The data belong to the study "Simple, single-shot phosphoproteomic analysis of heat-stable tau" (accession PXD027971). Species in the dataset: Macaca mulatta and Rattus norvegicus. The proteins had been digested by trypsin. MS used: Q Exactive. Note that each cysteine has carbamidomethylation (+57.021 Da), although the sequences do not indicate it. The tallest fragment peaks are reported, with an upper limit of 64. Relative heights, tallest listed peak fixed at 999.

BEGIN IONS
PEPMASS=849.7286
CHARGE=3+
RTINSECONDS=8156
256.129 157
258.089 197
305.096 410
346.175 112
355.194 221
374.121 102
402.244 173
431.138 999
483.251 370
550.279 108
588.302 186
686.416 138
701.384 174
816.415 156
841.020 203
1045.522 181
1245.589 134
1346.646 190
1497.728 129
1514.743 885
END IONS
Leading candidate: MMCGAPSAVQPATAETQDIADQVR
Reliability: probable
Modifications: only the fixed ones
Molecular formula: C103H171N31O38S3
Precursor mass error: +3.0 ppm
Share of listed intensity explained: 57%
Cleavages seen: 8 of 23
Measured neutral mass: 2546.164 Da
Ion assignments:
  1514.743 y14
  483.251 internal PSAVQ
  355.194 internal PSAV
  1346.646 y12
  588.302 y5
  1045.522 y9
  701.384 y6
  402.244 y3
  256.129 internal APS
  816.415 y7
  1245.589 y11
  1497.728 y14-NH3